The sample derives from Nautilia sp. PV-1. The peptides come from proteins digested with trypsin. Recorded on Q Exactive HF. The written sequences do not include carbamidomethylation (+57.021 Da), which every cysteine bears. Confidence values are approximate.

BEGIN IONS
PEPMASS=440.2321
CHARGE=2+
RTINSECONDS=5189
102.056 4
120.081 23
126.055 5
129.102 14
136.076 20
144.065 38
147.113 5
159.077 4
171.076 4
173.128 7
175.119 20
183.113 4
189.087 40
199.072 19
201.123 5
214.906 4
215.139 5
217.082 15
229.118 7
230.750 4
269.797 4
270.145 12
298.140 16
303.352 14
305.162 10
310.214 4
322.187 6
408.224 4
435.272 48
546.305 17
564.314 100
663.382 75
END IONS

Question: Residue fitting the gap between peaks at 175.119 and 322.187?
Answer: For a gap of 147.068, the match is phenylalanine (F), with residue mass 147.068.

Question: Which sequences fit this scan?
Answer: DTVELFR (99%)

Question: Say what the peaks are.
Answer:
- 175.119: y1+
- 322.187: y2+
- 435.272: y3+
- 564.314: y4+
- 663.382: y5+
- 217.082: b2+
- 305.162: y2-NH3+
- 546.305: y4-H2O+
- 199.072: b2-H2O+
- 298.140: b3-H2O+
- 189.087: a2+
- 173.128: internal TV-CO
- 183.113: internal TV-H2O
- 201.123: internal TV
- 229.118: internal VE
- 102.056: immonium E
- 120.081: immonium F